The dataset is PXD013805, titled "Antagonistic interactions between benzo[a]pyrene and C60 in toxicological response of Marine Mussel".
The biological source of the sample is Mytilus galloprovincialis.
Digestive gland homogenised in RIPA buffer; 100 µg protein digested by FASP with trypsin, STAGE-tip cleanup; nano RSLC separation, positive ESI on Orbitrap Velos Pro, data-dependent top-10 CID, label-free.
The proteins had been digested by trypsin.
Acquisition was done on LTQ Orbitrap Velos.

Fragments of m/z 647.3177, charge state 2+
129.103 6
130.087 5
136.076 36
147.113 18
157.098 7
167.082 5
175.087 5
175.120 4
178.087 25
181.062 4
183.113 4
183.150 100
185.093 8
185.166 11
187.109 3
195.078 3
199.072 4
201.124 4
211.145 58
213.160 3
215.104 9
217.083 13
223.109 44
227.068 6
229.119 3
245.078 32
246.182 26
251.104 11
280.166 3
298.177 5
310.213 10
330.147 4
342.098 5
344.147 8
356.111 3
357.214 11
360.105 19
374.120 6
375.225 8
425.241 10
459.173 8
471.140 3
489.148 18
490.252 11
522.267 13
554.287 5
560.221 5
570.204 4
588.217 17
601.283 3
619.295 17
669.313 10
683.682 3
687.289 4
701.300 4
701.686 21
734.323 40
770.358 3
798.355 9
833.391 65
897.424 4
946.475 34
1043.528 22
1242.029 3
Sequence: YSPLVDEDEVK
Est. probability: 99%
PTMs: none
Explained intensity: 85%
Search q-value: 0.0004
From protein: glutamate dehydrogenase [NAD(P)(+)] (MGAL_10B037537, A0A8B6DR79)
Organism: Mytilus galloprovincialis
Observed mass: 1292.621 Da
Assigned peaks: 147.11 -> y1, 246.18 -> y2, 375.23 -> y3, 490.25 -> y4, 619.30 -> y5, 734.32 -> y6, 833.39 -> y7, 946.48 -> y8, 1043.53 -> y9, 522.27 -> y9^2, 251.10 -> b2, 129.10 -> y1-H2O, 130.09 -> y1-NH3, 357.21 -> y3-H2O, 601.28 -> y5-H2O, 330.15 -> b3-H2O, 223.11 -> a2, 157.10 -> int SP-CO, 167.08 -> int SP-H2O, 183.15 -> int PL-CO, 185.09 -> int SP, 185.17 -> int LV-CO, 187.11 -> int VD-CO, 201.12 -> int EV-CO, 211.15 -> int PL, 213.16 -> int LV, 215.10 -> int VD, 217.08 -> int DE-CO, 227.07 -> int DE-H2O, 229.12 -> int EV, 245.08 -> int DE, 280.17 -> int SPL-H2O, 298.18 -> int SPL, 310.21 -> int PLV, 344.15 -> int VDE, 356.11 -> int EDE-H2O, 360.11 -> int DED, 374.12 -> int EDE, 425.24 -> int PLVD, 459.17 -> int VDED, 489.15 -> int DEDE, 554.29 -> int PLVDE, 669.31 -> int PLVDED, 136.08 -> imm. Y